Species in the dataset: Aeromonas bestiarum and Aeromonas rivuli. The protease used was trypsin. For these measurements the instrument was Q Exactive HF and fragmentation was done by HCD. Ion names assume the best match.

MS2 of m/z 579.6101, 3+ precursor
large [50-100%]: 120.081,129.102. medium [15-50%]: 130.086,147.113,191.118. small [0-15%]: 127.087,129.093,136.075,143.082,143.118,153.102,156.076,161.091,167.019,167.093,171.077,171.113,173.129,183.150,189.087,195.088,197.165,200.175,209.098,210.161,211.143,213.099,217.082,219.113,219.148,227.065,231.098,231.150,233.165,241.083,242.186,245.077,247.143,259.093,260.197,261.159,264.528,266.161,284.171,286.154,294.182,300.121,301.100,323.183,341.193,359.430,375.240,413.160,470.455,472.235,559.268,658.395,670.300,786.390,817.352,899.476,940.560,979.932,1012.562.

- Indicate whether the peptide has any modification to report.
  Modifications to report: none.

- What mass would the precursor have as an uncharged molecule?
  The value is 1735.808 Da, the product of (m/z − 1.00728) and 3.

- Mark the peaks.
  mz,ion
147.113,y1 +K
284.171,y2 +H
341.193,y3 +G
472.235,y4 +M
559.268,y5 +S
817.352,y7 +EE
375.240,b3 +KVF
129.102,y1-18
130.086,y1-17
266.161,y2-18
323.183,y3-18
670.300,y6-18
210.161,b2-18
211.143,b2-17
658.395,b6-18
200.175,a2
413.160,internal SMGH
120.081,immonium F

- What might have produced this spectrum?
  KVFLSTEDEESMGHK [firm, 99%]

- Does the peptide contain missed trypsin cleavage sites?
  Cleavage did not occur after K1; the total is 1.

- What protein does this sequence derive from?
  Chitinase (WP2W18E01_34670, A0A6S4TSL8, Aeromonas caviae), residues 724 to 738 (other genes whose proteins hold it: 21).

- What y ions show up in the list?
  y1, y2, y3, y4, y5 and y7.

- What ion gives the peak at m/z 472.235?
  mz=472.235; ion=y4; description=the last 4 residues (MGHK), charge 1+